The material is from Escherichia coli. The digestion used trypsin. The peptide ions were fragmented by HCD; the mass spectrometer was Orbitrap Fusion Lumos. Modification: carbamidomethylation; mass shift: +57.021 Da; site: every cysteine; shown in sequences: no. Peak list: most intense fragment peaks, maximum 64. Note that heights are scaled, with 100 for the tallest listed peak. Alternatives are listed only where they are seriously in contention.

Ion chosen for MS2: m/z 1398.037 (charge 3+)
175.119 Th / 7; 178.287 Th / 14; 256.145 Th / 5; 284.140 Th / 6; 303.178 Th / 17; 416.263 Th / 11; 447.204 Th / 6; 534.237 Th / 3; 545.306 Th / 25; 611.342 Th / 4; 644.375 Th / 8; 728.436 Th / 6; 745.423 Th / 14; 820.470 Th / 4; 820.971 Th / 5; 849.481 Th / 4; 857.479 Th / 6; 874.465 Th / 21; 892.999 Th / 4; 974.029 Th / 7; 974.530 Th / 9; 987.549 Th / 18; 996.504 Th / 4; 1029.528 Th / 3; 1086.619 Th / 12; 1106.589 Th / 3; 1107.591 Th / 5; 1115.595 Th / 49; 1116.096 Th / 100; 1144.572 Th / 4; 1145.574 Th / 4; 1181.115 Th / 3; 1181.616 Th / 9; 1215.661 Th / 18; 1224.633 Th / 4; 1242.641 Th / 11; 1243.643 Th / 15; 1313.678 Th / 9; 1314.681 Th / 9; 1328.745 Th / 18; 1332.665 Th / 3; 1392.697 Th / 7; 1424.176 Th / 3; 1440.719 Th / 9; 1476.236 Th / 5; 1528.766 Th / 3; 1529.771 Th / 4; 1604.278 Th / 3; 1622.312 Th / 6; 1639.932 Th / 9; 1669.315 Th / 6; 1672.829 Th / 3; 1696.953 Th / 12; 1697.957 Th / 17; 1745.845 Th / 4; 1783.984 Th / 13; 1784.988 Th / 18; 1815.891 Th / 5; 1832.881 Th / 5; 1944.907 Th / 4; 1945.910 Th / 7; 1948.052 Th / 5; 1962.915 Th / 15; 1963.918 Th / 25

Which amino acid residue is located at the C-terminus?
Arginine, i.e. R.

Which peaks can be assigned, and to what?
175.119 -> y1 +R, 303.178 -> y2 +Q, 416.263 -> y3 +I, 545.306 -> y4 +E, 644.375 -> y5 +V, 745.423 -> y6 +T, 874.465 -> y7 +E, 987.549 -> y8 +L, 1086.619 -> y9 +V, 1215.661 -> y10 +E, 1328.745 -> y11 +L, 1639.932 -> y14 +PTL, 820.470 -> y14++, 1696.953 -> y15 +G, 1783.984 -> y16 +S, 974.029 -> y17++ +Y, 1115.595 -> y19++ +PW, 1181.115 -> y20++ +M, 1224.633 -> y21++ +S, 1332.665 -> y23++ +SE, 728.436 -> b7, 857.479 -> b8 +E, 1029.528 -> b10 +GD, 1242.641 -> b12 +NV, 1313.678 -> b13 +A, 1528.766 -> b15 +SQ, 1962.915 -> b19, 1106.589 -> y19-H2O++, 1815.891 -> y33-H2O++, 1944.907 -> b19-H2O, 256.145 -> int. PW-CO, 284.140 -> int. PW, 447.204 -> int. PWY, 534.237 -> int. PWYS, 611.342 -> int. PLSALE, 820.971 -> y14++ isotope, 974.530 -> y17++ isotope, 1116.096 -> y19++ isotope, 1243.643 -> b12 isotope, 1314.681 -> b13 isotope, 1529.771 -> b15 isotope, 1697.957 -> y15 isotope, 1784.988 -> y16 isotope, 1945.910 -> b19-H2O isotope, 1963.918 -> b19 isotope

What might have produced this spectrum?
FVPLSALEGDNVASQSESMPWYSGPTLLEVLETVEIQR
Assignment confidence: secure, 99%

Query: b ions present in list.
b7, b8, b10, b12, b13, b15 and b19.

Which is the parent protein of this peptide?
Sulfate adenylyltransferase subunit 1 (cysN, Q8X7X7), residues 202 to 239.

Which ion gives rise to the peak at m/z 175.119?
The annotation at m/z 175.119 is y1, which stands for the last residue (R), charge 1+.